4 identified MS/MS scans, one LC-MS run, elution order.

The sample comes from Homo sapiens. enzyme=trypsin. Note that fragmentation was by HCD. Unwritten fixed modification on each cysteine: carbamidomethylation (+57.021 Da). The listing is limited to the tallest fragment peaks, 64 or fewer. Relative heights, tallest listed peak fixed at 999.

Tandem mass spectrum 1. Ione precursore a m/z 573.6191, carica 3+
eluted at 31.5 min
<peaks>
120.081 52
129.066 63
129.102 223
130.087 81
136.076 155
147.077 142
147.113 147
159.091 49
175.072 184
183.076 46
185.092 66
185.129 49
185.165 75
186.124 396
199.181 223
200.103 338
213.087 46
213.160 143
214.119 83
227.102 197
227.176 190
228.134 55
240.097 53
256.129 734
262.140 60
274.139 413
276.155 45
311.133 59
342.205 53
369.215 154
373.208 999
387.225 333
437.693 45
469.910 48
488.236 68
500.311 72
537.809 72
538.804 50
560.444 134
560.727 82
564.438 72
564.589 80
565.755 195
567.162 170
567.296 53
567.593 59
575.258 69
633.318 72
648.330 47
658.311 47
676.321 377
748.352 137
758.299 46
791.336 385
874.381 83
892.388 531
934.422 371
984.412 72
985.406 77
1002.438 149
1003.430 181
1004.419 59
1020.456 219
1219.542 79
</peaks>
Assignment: SSVLIAQQTDTSDPEK
Confidence: firm, 99%
Labelled peaks:
129.102  y1-H2O
130.087  y1-NH3
147.077  a2
147.113  y1
175.072  b2
185.092  DP-CO internal
185.129  IA internal
185.165  VL-CO internal
199.181  LI-CO internal
200.103  AQ internal
213.087  DP internal
213.160  VL internal
227.102  PE internal
227.176  LI internal
256.129  b3-H2O
274.139  b3
276.155  y2
369.215  b4-H2O
373.208  y3
387.225  b4
437.693  y8-H2O++
488.236  y4
500.311  b5
565.755  y10-H2O++
658.311  y6-H2O
676.321  y6
791.336  y7
874.381  y8-H2O
892.388  y8
1002.438  y9-H2O
1003.430  y9-NH3
1020.456  y9
1219.542  y11

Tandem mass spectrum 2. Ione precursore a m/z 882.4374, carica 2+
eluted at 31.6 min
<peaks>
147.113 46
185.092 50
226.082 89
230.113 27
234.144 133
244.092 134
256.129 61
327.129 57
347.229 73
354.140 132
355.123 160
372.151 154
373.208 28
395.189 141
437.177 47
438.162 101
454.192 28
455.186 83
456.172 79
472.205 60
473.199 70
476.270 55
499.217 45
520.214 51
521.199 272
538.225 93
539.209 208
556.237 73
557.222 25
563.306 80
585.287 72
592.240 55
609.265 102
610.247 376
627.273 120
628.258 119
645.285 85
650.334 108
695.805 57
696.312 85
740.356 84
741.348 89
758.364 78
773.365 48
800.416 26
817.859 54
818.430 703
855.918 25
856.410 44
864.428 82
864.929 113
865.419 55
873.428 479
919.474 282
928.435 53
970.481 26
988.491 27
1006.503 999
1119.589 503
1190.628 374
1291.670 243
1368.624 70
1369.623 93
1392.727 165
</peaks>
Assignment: QN[+0.9840]QTTAISTPASSEISK
Confidence: good, 90%
Other contenders: Q[+0.9840]NQTTAISTPASSEISK (speculative, 5%)
These differ only in where the modification sits.
Labelled peaks (best match):
147.113  y1
226.082  b2-H2O
230.113  QT internal
234.144  y2
244.092  b2
256.129  PAS internal
347.229  y3
354.140  b3-H2O
355.123  b3-NH3
372.151  b3
373.208  TAIS internal
455.186  b4-H2O
456.172  b4-NH3
472.205  PASSE internal
473.199  b4
476.270  y4
556.237  b5-H2O
557.222  b5-NH3
563.306  y5
585.287  PASSEI internal
627.273  b6-H2O
628.258  b6-NH3
645.285  b6
650.334  y6
740.356  b7-H2O
741.348  b7-NH3
758.364  b7
800.416  y8-H2O
818.430  y8
873.428  prec-H2O++
919.474  y9
928.435  b9-H2O
988.491  y10-H2O
1006.503  y10
1119.589  y11
1190.628  y12
1291.670  y13
1392.727  y14

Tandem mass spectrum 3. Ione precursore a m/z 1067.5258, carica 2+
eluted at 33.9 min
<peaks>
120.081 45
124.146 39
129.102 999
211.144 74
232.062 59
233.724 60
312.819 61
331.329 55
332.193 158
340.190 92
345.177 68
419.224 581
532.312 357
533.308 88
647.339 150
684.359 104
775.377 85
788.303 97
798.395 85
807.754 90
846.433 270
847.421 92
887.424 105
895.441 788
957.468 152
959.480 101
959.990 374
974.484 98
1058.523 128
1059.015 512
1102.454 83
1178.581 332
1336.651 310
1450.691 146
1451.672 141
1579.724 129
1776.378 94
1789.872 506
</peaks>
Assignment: SEKPLENGTGFQAQDISGQK
Confidence: firm, 99%
Labelled peaks:
120.081  immonium F
129.102  y1-H2O
211.144  PL internal
332.193  y3
340.190  PLE internal
345.177  b3
419.224  y4
532.312  y5
647.339  y6
684.359  b6
798.395  b7
846.433  y8
895.441  y17++
957.468  y9-NH3
959.480  y18++
974.484  y9
1058.523  prec-H2O++
1059.015  prec-NH3++
1178.581  y11
1336.651  y13
1450.691  y14
1579.724  y15
1789.872  y17

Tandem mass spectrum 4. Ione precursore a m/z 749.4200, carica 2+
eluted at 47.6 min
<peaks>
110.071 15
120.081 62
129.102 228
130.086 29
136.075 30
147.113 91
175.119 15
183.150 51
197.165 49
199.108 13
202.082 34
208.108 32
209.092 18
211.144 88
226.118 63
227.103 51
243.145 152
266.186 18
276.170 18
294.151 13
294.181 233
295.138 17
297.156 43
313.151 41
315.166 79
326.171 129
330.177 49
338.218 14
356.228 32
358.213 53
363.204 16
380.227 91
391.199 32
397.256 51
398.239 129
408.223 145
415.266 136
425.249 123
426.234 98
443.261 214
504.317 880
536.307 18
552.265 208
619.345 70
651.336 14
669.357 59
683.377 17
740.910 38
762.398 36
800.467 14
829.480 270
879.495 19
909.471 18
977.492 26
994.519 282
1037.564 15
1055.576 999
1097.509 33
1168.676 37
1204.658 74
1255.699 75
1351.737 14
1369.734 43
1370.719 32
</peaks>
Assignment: KNSIPEPIDPLFK
Confidence: firm, 99%
Labelled peaks:
120.081  immonium F
129.102  y1-H2O
130.086  y1-NH3
147.113  y1
183.150  IP-CO internal
199.108  PE-CO internal
202.082  NS internal
209.092  PE-H2O internal
211.144  IP internal
226.118  b2-NH3
227.103  PE internal
243.145  b2
276.170  y2-H2O
294.181  y2
297.156  NSI-H2O internal
313.151  b3-NH3
315.166  NSI internal
326.171  PID internal
330.177  b3
358.213  PLF internal
415.266  a4
425.249  b4-H2O
426.234  b4-NH3
443.261  b4
504.317  y4
536.307  PIDPL internal
552.265  PEPID internal
619.345  y5
669.357  b6
683.377  PIDPLF internal
740.910  prec-NH3++
829.480  y7
879.495  b8
977.492  b9-NH3
994.519  b9
1037.564  y9-H2O
1055.576  y9
1204.658  b11
1255.699  y11
1351.737  b12
1369.734  y12